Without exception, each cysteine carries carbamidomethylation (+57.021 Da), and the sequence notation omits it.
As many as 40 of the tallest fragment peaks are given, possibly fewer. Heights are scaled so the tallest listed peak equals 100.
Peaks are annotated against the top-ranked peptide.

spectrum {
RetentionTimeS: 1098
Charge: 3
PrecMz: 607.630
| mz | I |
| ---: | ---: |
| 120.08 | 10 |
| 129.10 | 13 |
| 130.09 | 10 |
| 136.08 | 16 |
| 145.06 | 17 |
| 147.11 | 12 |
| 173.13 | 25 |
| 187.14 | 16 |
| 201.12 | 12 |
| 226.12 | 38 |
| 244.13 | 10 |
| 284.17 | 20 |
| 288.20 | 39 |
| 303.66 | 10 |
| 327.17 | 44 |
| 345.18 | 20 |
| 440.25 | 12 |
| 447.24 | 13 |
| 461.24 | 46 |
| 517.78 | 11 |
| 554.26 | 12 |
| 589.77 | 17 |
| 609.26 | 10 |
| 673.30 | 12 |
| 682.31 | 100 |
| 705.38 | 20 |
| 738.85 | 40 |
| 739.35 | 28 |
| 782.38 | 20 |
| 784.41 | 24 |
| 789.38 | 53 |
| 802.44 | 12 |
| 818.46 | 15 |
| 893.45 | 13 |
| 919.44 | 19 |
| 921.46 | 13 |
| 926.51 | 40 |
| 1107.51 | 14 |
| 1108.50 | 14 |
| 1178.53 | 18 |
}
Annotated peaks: 129.10: y1-H2O, 130.09: y1-NH3, 136.08: imm(Y), 145.06: b1, 147.11: y1, 173.13: internal VT-CO, 201.12: internal VT, 226.12: b2-H2O, 244.13: b2, 284.17: y2, 327.17: b3-H2O, 345.18: b3, 440.25: b4-H2O, 447.24: y3, 554.26: y9^2+, 589.77: y10^2+, 673.30: y12-H2O^2+, 682.31: y12^2+, 738.85: y13^2+, 782.38: y6, 789.38: y14^2+, 919.44: y7, 1107.51: y9, 1178.53: y10
Best match: [Carbamyl]-TVTLGQAGMHATYYHK
Match confidence: 99%
Molecular formula: C80H121N23O24S; Share of listed intensity explained: 64%; Source protein: Mitochondrial import receptor subunit TOM40 homolog (TOMM40, O96008); Protein's organism: Homo sapiens; Precursor neutral mass: 1819.868 Da

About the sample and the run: In terms of species, the sample is from Homo sapiens. Recorded for this sample: run type: fraction series; strain: HEK293; material: cells; fraction: 18. Precursor fragmentation: HCD.